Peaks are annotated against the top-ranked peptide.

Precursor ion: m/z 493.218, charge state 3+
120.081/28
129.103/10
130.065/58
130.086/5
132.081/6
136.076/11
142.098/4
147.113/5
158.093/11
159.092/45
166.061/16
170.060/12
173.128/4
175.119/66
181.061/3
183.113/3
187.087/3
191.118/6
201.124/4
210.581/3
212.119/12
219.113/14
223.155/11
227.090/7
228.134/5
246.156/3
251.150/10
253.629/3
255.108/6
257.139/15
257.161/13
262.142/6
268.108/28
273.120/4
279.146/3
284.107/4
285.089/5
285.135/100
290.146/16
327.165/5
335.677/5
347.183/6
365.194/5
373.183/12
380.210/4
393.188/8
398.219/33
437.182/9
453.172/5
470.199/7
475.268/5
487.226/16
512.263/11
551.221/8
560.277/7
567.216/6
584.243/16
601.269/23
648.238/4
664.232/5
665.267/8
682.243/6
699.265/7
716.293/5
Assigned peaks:
175.119 → y(1)
290.146 → y(2)
437.182 → y(3)
551.221 → y(4)
665.267 → y(5)
285.135 → b(2)
398.219 → b(3)
512.263 → b(4)
158.093 → y(1)-NH3
273.120 → y(2)-NH3
373.183 → y(3)-CH4SO
210.581 → y(3)-NH3++
487.226 → y(4)-CH4SO
601.269 → y(5)-CH4SO
648.238 → y(5)-NH3
716.293 → y(6)-CH4SO
380.210 → b(3)-H2O
257.139 → a(2)
223.155 → internal-HI-CO
228.134 → internal-IN
251.150 → internal-HI
365.194 → internal-HIN
120.081 → imm F
159.092 → imm W
Putative IDs:
1. FHINWDNNM[+15.9949]DR: 0.99
Molecular formula: C63H88N20O20S
Source protein: Histone chaperone ASF1B (ASF1B, Q9NVP2)
Position in protein: 149-159
Precursor neutral mass: 1476.632 Da
Residues the ladder does not order: F1-H2, W5-D6

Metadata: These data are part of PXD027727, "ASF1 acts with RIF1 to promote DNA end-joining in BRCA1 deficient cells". Sampled organism(s): Homo sapiens. Sample conditions: strain: HEK293T; material: cells; genotype: overexpression of SFB-tagged ASF1B; treatment: bait: SFB-ASF1B; extract: tandem affinity purification. The digesting enzyme was trypsin. Run on Q Exactive HF, fragmented with HCD.